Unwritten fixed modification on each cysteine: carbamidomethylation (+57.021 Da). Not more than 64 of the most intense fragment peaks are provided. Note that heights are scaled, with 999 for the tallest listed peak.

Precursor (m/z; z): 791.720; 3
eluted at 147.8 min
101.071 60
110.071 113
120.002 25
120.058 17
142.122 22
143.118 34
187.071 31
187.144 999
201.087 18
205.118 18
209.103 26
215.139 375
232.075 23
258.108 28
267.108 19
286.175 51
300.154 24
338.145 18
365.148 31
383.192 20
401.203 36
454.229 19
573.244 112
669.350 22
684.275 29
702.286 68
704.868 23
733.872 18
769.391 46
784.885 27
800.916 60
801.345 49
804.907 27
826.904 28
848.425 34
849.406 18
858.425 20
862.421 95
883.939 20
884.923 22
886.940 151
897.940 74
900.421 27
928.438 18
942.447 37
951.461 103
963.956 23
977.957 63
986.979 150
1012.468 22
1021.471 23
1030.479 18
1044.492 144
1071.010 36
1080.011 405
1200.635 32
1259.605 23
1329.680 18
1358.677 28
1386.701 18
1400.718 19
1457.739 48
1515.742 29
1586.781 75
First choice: TLADAEGDVFRGLQVVEHACSV 99%
Mods: only the fixed ones; Elemental formula: C101H161N29O35S; Matched intensity: 75%; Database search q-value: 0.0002; Specificity: one end was not made by the enzyme; Order not fixed by the main ion series: T1-L2, V9-Q14, H18-A19, S21-V22
Peak annotations:
101.071 60 (immonium Q)
110.071 113 (immonium H)
120.002 25 (unassigned)
120.058 17 (unassigned)
142.122 22 (unassigned)
143.118 34 (unassigned)
187.071 31 (internal AD)
187.144 999 (a2)
201.087 18 (internal AE)
205.118 18 (y2)
209.103 26 (internal HA)
215.139 375 (b2)
232.075 23 (internal AC)
258.108 28 (internal ADA)
267.108 19 (internal EH)
286.175 51 (b3)
300.154 24 (internal LAD)
338.145 18 (internal EHA)
365.148 31 (y3)
383.192 20 (b4-H2O)
401.203 36 (b4)
454.229 19 (b5-H2O)
573.244 112 (y5)
669.350 22 (unassigned)
684.275 29 (y6-H2O)
702.286 68 (y6)
704.868 23 (unassigned)
733.872 18 (unassigned)
769.391 46 (unassigned)
784.885 27 (unassigned)
800.916 60 (y14(2+))
801.345 49 (unassigned)
804.907 27 (unassigned)
826.904 28 (unassigned)
848.425 34 (unassigned)
849.406 18 (unassigned)
858.425 20 (y15(2+))
862.421 95 (unassigned)
883.939 20 (unassigned)
884.923 22 (unassigned)
886.940 151 (y16(2+))
897.940 74 (unassigned)
900.421 27 (y8)
928.438 18 (unassigned)
942.447 37 (y17-H2O(2+))
951.461 103 (y17(2+))
963.956 23 (unassigned)
977.957 63 (unassigned)
986.979 150 (y18(2+))
1012.468 22 (unassigned)
1021.471 23 (unassigned)
1030.479 18 (unassigned)
1044.492 144 (y19(2+))
1071.010 36 (y20-H2O(2+))
1080.011 405 (y20(2+))
1200.635 32 (unassigned)
1259.605 23 (unassigned)
1329.680 18 (unassigned)
1358.677 28 (unassigned)
1386.701 18 (unassigned)
1400.718 19 (unassigned)
1457.739 48 (unassigned)
1515.742 29 (unassigned)
1586.781 75 (unassigned)

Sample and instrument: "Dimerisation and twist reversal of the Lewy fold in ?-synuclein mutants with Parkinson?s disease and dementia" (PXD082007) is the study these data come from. Source species: Homo sapiens. Sample details: material: brain; extract: sarkosyl-insoluble fraction; method: label-free LC-MS/MS, Q Exactive Plus. Peptides were produced with trypsin as the protease. Fragmented by HCD.